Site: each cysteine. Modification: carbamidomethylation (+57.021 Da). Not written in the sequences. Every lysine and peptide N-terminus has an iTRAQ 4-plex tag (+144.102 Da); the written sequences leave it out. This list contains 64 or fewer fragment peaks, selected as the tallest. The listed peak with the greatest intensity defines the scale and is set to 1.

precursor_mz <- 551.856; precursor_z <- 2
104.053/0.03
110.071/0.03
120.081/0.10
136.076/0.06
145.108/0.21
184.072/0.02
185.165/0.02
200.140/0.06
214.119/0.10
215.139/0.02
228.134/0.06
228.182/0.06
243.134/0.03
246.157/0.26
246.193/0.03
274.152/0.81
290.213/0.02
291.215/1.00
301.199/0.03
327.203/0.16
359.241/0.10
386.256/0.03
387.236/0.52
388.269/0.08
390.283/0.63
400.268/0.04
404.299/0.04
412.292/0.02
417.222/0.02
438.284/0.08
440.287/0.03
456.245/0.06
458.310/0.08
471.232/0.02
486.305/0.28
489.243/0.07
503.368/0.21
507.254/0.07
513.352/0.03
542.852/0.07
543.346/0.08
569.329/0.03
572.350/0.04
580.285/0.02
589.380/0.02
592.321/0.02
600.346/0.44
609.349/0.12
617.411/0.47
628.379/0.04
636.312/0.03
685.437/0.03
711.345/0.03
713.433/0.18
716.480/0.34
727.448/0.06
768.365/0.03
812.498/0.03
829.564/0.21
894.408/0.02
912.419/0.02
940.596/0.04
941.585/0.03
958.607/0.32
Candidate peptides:
  EIVNIVK, near certain, 99%
Formula: C45[13C]6H91N11[15N]2O13 | Monoisotopic mass: 1101.7001 Da | Matched intensity: 77% | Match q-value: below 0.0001 | Observed mass: 1101.697 Da | Order not fixed by the main ion series: none
Assigned peaks: intact tag 145.108; internal NI-CO 200.140; internal VN 214.119; internal NI 228.134; a1 246.157; b1 274.152; y1 291.215; internal IVN 327.203; a2 359.241; b2 387.236; y2 390.283; internal IVNI 440.287; a3 458.310; b3 486.305; y3 503.368; precursor-H2O++ 542.852; precursor-NH3++ 543.346; a4 572.350; b4 600.346; y4 617.411; a5 685.437; b5 713.433; y5 716.480; b6 812.498; y6 829.564

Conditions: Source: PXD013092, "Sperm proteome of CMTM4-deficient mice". Organism: Mus musculus. Recorded for this sample: material: sperm; itraq mix: Cmtm4 knockout and wild type. enzyme=trypsin. The peptides were measured on Q Exactive.